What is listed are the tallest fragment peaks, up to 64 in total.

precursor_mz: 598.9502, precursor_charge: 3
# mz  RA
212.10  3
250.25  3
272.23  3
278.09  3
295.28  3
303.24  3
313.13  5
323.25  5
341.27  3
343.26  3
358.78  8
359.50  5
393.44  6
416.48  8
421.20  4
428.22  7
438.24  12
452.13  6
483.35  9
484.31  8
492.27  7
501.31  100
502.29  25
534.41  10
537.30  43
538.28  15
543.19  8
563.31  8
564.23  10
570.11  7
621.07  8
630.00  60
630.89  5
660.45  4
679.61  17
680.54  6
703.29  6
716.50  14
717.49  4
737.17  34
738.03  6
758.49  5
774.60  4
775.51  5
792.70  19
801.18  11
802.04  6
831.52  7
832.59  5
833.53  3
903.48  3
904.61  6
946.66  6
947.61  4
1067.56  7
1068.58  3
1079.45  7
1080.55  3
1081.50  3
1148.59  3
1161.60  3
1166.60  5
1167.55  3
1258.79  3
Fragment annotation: 303.24 -> y2, 501.31 -> y4, 716.50 -> y6, 831.52 -> y7, 946.66 -> y8, 1161.60 -> y10, 1258.79 -> y11, 630.00 -> y11(2+), 679.61 -> y12(2+), 737.17 -> y13(2+), 801.18 -> y14(2+), 534.41 -> y14(3+), 323.25 -> b2, 438.24 -> b3, 537.30 -> b4, 1079.45 -> b9, 1166.60 -> b10, 421.20 -> b3-NH3, 295.28 -> a2, 416.48 -> y7(2+) or b7-H2O(2+), 502.29 -> y4 M+1, 538.28 -> b4 M+1, 717.49 -> y6 M+1, 832.59 -> y7 M+1, 947.61 -> y8 M+1, 1080.55 -> b9 M+1, 1167.55 -> b10 M+1
Ranking:
1) [Carbamidomethyl]-HQDVPSQDDSKPTQR, tentative, 60%
2) H[Carbamidomethyl]QDVPSQDDSKPTQR, doubtful, 25%
Positional isomers that this scan does not fully resolve.
Protein: L-aminoadipate-semialdehyde dehydrogenase-phosphopantetheinyl transferase (AASDHPPT, Q9NRN7)
Protein positions: 253-267

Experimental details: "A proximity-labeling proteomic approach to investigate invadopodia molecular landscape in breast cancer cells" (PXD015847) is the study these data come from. This sample is of Homo sapiens origin. Experimental condition: strain: MDA-MB-231; material: cells; extract: avidin pulldown of biotinylated proteins. Digestion was done with trypsin. Run on LTQ Orbitrap Velos. Fragment tolerance: 0.5 m/z.